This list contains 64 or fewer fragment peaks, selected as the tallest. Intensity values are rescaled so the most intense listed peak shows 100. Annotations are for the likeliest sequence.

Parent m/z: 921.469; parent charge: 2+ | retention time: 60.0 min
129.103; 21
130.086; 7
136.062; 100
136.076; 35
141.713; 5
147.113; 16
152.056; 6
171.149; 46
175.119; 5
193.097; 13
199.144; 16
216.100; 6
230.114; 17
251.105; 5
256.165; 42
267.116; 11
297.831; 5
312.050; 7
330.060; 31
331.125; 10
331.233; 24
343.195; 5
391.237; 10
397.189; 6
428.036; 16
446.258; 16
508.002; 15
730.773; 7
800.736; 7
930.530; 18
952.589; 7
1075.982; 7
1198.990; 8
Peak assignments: 147.113: y1, 331.233: y3, 446.258: y4, 930.530: y9, 199.144: b2, 256.165: b3, 129.103: y1-H2O, 130.086: y1-NH3, 171.149: a2, 331.125: int(SQD), 136.076: Imm-Y
Peptide matches:
* VVGYSQDYSNAIVDAIK, probability 85%
PTMs: none | Calculated mass: 1840.9207 Da | Intensity explained: 45% | Bonds covered: 6 of 16

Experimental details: Enzyme used for proteolysis: trypsin.